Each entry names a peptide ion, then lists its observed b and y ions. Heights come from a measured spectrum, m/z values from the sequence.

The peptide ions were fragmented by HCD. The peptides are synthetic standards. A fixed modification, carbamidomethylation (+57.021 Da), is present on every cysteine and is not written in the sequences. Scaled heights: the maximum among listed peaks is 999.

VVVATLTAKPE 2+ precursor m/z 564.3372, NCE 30
199.144,999 (b2);
245.113,509 (y2);
298.213,350 (b3);
369.250,80 (b4);
373.208,170 (y3);
380.216,30 (y7(2+));
444.245,140 (y4);
465.269,20 (y9(2+));
470.297,50 (b5);
545.293,360 (y5);
583.381,20 (b6);
658.377,190 (y6);
759.425,300 (y7);
830.462,360 (y8);
929.530,390 (y9);
1028.599,20 (y10)

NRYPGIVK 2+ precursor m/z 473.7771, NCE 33
147.113,749 (y1);
246.181,280 (y2);
271.151,80 (b2);
294.648,30 (b5(2+));
351.190,20 (b6(2+));
434.215,90 (b3);
513.340,40 (y5);
588.289,709 (b5);
676.403,70 (y6);
701.373,999 (b6);
800.441,270 (b7)

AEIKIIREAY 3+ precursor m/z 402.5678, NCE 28
182.081,330 (y1);
201.087,360 (b2);
253.118,40 (y2);
314.171,40 (b3);
412.771,120 (b7(2+));
442.266,30 (b4);
446.766,450 (y7(2+));
477.293,140 (b8(2+));
503.308,410 (y8(2+));
512.811,200 (b9(2+));
538.262,240 (y4);
555.350,80 (b5);
567.830,240 (y9(2+));
651.346,579 (y5);
764.430,999 (y6);
824.535,90 (b7);
892.525,240 (y7);
953.578,20 (b8)

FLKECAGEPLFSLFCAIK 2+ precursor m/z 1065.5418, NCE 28
147.113,50 (y1);
260.197,70 (y2);
261.160,60 (b2);
331.234,80 (y3);
389.255,100 (b3);
491.265,150 (y4);
518.297,310 (b4);
638.333,140 (y5);
678.328,150 (b5);
749.365,230 (b6);
751.417,70 (y6);
806.387,90 (b7);
838.449,170 (y7);
900.428,20 (b15(2+));
935.429,999 (b8);
935.947,599 (b16(2+));
985.518,110 (y8);
992.008,40 (y17(2+));
992.489,120 (b17(2+));
1032.482,20 (b9);
1098.602,30 (y9);
1145.566,50 (b10);
1195.654,819 (y10);
1292.634,70 (b11);
1324.697,70 (y11);
1379.666,30 (b12);
1381.718,280 (y12);
1452.755,140 (y13);
1492.750,30 (b13);
1612.786,110 (y14);
1639.819,10 (b14);
1741.829,60 (y15)

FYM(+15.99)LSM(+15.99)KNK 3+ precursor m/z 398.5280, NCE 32
147.113,894 (y1);
261.156,841 (y2);
311.139,158 (b2);
312.163,158 (y5(2+));
368.705,210 (y6(2+));
389.251,421 (y3);
442.222,421 (y7(2+));
458.174,210 (b3);
523.754,263 (y8(2+));
536.286,263 (y4);
623.318,999 (y5);
736.402,841 (y6);
883.438,105 (y7)

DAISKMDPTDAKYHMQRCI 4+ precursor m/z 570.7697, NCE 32
132.102,110 (y1);
187.071,440 (b2);
292.133,20 (y2);
300.155,90 (b3);
354.170,30 (y5(2+));
387.187,40 (b4);
402.867,70 (y9(3+));
422.699,100 (y6(2+));
441.210,40 (y10(3+));
448.234,60 (y3);
504.231,100 (y7(2+));
507.243,390 (y12(3+));
515.282,20 (b5);
545.585,20 (y13(3+));
568.279,100 (y8(2+));
576.292,190 (y4);
589.265,20 (y14(3+));
603.797,370 (y9(2+));
631.964,220 (y15(3+));
646.323,70 (b6);
660.974,460 (y16(3+));
661.311,999 (y10(2+));
698.669,230 (y17(3+));
707.333,230 (y5);
711.834,260 (y11(2+));
722.348,20 (y18(3+));
760.361,769 (y12(2+));
761.350,529 (b7);
817.874,240 (y13(2+));
844.392,150 (y6);
883.395,300 (y14(2+));
947.442,30 (y15(2+));
990.958,40 (y16(2+));
1007.455,120 (y7);
1135.550,10 (y8);
1206.587,10 (y9)

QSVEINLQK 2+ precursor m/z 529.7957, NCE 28
147.113,350 (y1);
216.098,220 (b2);
275.171,270 (y2);
315.166,90 (b3);
372.716,10 (y6(2+));
388.255,220 (y3);
422.250,90 (y7(2+));
444.209,40 (b4);
502.298,939 (y4);
615.382,869 (y5);
671.336,20 (b6);
744.425,999 (y6);
784.420,20 (b7);
843.493,509 (y7);
912.479,50 (b8);
930.525,220 (y8)

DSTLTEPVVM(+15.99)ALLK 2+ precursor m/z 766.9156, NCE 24
147.113,30 (y1);
260.197,30 (y2);
304.114,180 (b3);
373.281,10 (y3);
417.198,110 (b4);
443.775,40 (y8(2+));
444.318,30 (y4);
518.246,120 (b5);
558.820,20 (y10(2+));
591.353,40 (y5);
615.362,40 (y11(2+));
647.288,90 (b6);
665.886,20 (y12(2+));
690.422,40 (y6);
789.490,20 (y7);
886.543,999 (y8);
1015.586,280 (y9);
1116.633,450 (y10);
1229.717,50 (y11)

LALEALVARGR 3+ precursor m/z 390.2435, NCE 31
175.119,30 (y1);
185.128,260 (b2);
232.140,40 (y2);
279.677,30 (y5(2+));
336.219,70 (y6(2+));
371.738,490 (y7(2+));
427.255,110 (b4);
436.259,500 (y8(2+));
459.279,50 (y4);
492.801,999 (y9(2+));
528.320,829 (y10(2+));
558.347,70 (y5);
671.431,50 (y6);
742.468,70 (y7);
871.511,40 (y8)

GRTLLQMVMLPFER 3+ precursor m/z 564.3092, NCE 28
175.119,40 (y1);
271.176,20 (b5(2+));
274.645,210 (y4(2+));
331.187,50 (y5(2+));
335.206,140 (b6(2+));
396.707,10 (y6(2+));
400.726,220 (b7(2+));
428.262,30 (b4);
450.260,190 (b8(2+));
451.230,20 (y3);
515.780,50 (b9(2+));
541.346,110 (b5);
548.283,999 (y4);
572.323,10 (b10(2+));
661.367,350 (y5);
669.404,350 (b6);
792.407,839 (y6);
800.445,500 (b7);
891.476,180 (y7);
899.513,250 (b8);
1022.516,100 (y8);
1030.554,210 (b9);
1143.638,30 (b10)

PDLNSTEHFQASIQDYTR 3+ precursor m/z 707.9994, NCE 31
175.119,130 (y1);
213.087,999 (b2);
276.167,60 (y2);
326.171,210 (b3);
439.230,360 (y3);
440.214,140 (b4);
447.701,300 (b8(2+));
521.235,90 (b9(2+));
527.246,30 (b5);
554.257,180 (y4);
585.265,170 (b10(2+));
620.783,70 (b11(2+));
664.299,90 (b12(2+));
682.315,490 (y5);
683.331,410 (y11(2+));
747.852,50 (y12(2+));
757.336,70 (b7);
795.400,190 (y6);
798.376,100 (y13(2+));
841.892,240 (y14(2+));
842.384,240 (b15(2+));
882.432,480 (y7);
894.395,130 (b8);
898.914,380 (y15(2+));
953.469,599 (y8);
955.456,450 (y16(2+));
1012.969,490 (y17(2+));
1041.464,40 (b9);
1081.527,450 (y9);
1228.596,340 (y10);
1365.655,90 (y11);
1494.697,30 (y12)

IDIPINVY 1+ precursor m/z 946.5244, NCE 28
229.118,50 (b2);
342.202,120 (b3);
395.193,120 (y3);
439.255,390 (b4);
508.277,40 (y4);
552.339,130 (b5);
605.329,999 (y5);
666.382,150 (b6);
718.413,130 (y6);
765.451,360 (b7)